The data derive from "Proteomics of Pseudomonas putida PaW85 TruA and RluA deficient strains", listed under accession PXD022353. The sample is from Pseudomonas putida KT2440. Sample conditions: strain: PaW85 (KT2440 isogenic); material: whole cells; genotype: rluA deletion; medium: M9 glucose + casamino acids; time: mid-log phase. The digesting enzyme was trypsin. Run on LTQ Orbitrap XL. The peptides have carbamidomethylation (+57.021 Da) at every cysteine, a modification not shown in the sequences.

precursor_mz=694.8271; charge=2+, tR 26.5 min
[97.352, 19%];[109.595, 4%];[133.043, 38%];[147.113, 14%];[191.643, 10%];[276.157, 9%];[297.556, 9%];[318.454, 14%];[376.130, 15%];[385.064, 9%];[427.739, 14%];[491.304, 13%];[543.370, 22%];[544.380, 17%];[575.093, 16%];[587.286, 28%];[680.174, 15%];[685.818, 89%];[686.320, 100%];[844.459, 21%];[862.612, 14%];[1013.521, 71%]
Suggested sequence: QSCPQTPDKAEK
Confidence: 90%
Also possible: none found
Formula: C56H93N17O22S
Error: -0.4 ppm
Explained intensity: 65%
Cleavages seen: 4 of 11
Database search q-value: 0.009
Protein's organism: Pseudomonas putida
Neutral mass: 1387.640 Da
Identified fragments:
| m/z | ion |
|---|---|
| 133.043 | immonium C(cam) |
| 147.113 | y1 |
| 276.157 | y2 |
| 376.130 | b3 |
| 587.286 | y10^2+ |
| 685.818 | parent-18^2+ |
| 686.320 | parent-17^2+ |
| 1013.521 | y9 |